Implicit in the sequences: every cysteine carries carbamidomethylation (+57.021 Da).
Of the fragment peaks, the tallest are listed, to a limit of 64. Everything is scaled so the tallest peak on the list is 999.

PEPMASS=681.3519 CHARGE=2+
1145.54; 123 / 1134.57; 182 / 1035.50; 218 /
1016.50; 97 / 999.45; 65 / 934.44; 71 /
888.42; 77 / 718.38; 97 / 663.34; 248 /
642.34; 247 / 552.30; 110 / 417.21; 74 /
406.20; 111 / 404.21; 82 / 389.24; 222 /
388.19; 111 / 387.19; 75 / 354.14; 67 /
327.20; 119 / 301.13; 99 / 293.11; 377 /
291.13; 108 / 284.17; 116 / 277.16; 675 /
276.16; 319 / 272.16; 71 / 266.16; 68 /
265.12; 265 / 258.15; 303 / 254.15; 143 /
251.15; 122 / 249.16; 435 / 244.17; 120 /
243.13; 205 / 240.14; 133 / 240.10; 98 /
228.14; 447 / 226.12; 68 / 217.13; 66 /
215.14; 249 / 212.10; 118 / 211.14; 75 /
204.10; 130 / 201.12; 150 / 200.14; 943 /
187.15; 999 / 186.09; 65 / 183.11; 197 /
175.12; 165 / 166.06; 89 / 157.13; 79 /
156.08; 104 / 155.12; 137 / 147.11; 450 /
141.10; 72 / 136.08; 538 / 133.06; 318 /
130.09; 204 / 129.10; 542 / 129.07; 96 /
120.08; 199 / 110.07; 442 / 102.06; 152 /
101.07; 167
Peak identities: 101.07 imm. Q, 102.06 imm. E, 129.10 y1-H2O, 130.09 y1-NH3, 147.11 y1, 200.14 a2, 228.14 b2, 327.20 b3, 718.38 y6, 1035.50 y9, 1134.57 y10
Best match: NIVTSETQNDLK
How sure: 0.90
Other possibilities: none close
Modified residues: none | Matched intensity: 26% | Cleavages seen: 4 of 11 | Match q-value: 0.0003 | Protein match: Uncharacterized protein (CAALFM_C201900CA, A0A1D8PGI1) | Protein positions: 294-305 | Measured neutral mass: 1360.689 Da | Order not fixed by the main ion series: N1-I2, T4-E6, T7-L11

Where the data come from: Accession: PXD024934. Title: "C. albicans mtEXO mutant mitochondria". In terms of species, the sample is from Candida albicans. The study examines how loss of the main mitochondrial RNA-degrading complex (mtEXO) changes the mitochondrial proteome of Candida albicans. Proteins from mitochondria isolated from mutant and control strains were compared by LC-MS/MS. The sample: material: isolated mitochondria; extract: FASP trypsin digest. Digestion protease: trypsin. Instrument used: LTQ Orbitrap Elite. Fragmentation used: HCD.